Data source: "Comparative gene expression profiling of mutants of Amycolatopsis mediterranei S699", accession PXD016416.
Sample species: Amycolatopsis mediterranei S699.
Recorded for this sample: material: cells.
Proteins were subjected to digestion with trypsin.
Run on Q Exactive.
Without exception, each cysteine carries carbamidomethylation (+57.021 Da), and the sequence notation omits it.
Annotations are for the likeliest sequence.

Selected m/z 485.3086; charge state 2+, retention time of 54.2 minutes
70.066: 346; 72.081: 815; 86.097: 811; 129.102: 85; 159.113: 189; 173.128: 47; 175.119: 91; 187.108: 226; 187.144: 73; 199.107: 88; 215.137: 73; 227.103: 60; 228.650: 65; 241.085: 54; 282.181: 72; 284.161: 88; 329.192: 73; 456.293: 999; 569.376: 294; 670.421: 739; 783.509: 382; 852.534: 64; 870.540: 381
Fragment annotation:
* 175.119 = y1+
* 456.293 = y4+
* 228.650 = y4++
* 569.376 = y5+
* 670.421 = y6+
* 783.509 = y7+
* 870.540 = y8+
* 187.108 = b2+
* 852.534 = y8-H2O+
* 282.181 = b3-H2O+
* 159.113 = a2+
* 187.144 = internal LT-CO
* 215.137 = internal LT
* 70.066 = imm P
* 72.081 = imm V
* 86.097 = imm L/I
Call: VSLTLPALR
Match confidence: very strong
Other contenders: -
Mods: none; Elemental formula: C44H80N12O12; Calculated mass: 968.6019 Da; Precursor mass error: +0.8 ppm; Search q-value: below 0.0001; Protein match: 6-phosphogluconolactonase (pgl, A0A9R0U877); Observed mass: 968.603 Da; Order not fixed by the main ion series: P6-L8